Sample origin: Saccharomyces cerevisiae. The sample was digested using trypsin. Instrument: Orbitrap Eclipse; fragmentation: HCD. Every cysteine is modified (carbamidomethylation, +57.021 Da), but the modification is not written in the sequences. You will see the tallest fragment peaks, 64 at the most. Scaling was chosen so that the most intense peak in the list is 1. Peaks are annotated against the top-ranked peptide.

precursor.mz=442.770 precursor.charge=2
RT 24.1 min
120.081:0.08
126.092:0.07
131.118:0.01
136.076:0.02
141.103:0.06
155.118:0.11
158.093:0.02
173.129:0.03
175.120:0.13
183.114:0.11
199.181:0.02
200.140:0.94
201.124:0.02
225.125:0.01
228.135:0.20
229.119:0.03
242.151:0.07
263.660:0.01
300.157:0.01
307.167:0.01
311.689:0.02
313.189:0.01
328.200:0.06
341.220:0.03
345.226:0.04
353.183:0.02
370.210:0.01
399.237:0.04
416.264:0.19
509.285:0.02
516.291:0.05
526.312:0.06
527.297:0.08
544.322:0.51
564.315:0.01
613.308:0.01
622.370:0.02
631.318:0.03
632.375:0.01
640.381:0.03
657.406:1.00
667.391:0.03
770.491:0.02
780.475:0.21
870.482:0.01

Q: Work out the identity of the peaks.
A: y1 +R = 175.120, y2 +K[Acetyl] = 345.226, y3 +A = 416.264, y4 +Q = 544.322, y5 +I = 657.406, y6 +I = 770.491, b2 +NI = 228.135, b3 +I = 341.220, y1-NH3 = 158.093, y2-NH3 = 328.200, y3-NH3 = 399.237, y4-H2O = 526.312, y4-NH3 = 527.297, y5-NH3 = 640.381, a2 = 200.140, IQ internal = 242.151, IQA internal = 313.189, QAK[Acetyl] internal = 370.210, imm. K(ac)-NH3 = 126.092

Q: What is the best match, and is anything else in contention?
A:
* NIIQAK[Acetyl]R 0.99

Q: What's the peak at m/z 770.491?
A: The ion observed at m/z 770.491 is y6. It represents the last 6 residues (IIQAKR), charge 1+.

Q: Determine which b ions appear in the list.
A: b2 and b3.

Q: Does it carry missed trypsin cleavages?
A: The peptide contains none.